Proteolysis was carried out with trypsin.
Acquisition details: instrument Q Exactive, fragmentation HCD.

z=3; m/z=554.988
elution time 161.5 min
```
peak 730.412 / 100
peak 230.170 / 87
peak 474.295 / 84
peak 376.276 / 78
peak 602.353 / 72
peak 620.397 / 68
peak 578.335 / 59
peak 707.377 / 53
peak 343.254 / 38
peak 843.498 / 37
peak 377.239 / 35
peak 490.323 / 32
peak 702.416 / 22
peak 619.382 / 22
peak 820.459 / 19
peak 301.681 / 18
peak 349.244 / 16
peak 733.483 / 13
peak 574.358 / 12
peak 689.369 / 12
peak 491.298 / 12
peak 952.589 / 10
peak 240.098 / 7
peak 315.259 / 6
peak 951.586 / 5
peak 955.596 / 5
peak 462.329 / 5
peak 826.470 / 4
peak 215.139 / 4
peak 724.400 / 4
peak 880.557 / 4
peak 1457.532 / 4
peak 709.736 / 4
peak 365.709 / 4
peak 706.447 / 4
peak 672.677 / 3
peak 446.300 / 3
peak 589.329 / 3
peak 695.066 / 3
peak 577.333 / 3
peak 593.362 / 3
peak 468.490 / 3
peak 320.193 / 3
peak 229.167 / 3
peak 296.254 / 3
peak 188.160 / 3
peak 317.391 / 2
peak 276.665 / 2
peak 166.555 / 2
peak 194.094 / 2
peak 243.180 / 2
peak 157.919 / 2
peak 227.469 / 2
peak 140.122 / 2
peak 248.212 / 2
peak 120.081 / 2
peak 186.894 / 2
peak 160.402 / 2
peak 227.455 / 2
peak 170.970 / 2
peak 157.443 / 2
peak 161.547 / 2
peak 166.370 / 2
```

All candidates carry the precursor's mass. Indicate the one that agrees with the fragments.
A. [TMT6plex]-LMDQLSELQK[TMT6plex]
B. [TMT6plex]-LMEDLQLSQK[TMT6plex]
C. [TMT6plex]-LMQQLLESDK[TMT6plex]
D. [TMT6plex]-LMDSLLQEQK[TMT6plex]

C

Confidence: very strong
Explained peaks:
m/z 230.170: whole tag
m/z 315.259: a1
m/z 343.254: b1
m/z 376.276: y1
m/z 446.300: a2
m/z 474.295: b2
m/z 491.298: y2
m/z 574.358: a3
m/z 578.335: y3
m/z 602.353: b3
m/z 689.369: y4-18
m/z 702.416: a4
m/z 707.377: y4
m/z 730.412: b4
m/z 820.459: y5
m/z 826.470: b5-17
m/z 843.498: b5